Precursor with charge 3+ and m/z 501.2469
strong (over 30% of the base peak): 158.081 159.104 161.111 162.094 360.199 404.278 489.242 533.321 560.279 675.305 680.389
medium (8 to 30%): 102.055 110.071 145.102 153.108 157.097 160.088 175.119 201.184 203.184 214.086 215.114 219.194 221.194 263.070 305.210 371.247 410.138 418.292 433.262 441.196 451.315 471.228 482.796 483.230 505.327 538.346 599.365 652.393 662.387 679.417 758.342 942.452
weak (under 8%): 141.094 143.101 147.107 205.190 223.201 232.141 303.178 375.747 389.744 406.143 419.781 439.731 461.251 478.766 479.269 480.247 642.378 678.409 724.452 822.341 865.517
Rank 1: [iTRAQ8plex]-VEFM[Oxidation]DAEGAGR 0.99
Modifications: an iTRAQ 8-plex tag on the N-terminus and oxidation on M4; Theoretical neutral mass: 1500.7185 Da; Precursor mass error: +0.2 ppm; Bonds covered: 10 of 10; Stretches of unproven order: none
Identified fragments:
mz,ion
102.055,imm(E)
175.119,y1
215.114,y2-NH3
232.141,y2
263.070,internal M[Oxidation]D
303.178,y3
305.210,whole tag
360.199,y4
404.278,b1
410.138,internal FM[Oxidation]D
471.228,y5-H2O
489.242,y5
505.327,a2
533.321,b2
560.279,y6
652.393,a3
662.387,b3-H2O
675.305,y7
680.389,b3
758.342,y8-CH4SO
822.341,y8
942.452,b5

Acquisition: Sample: Phaeodactylum tricornutum. Recorded for this sample: material: cells. The protease used was trypsin. The instrument was LTQ Orbitrap Velos.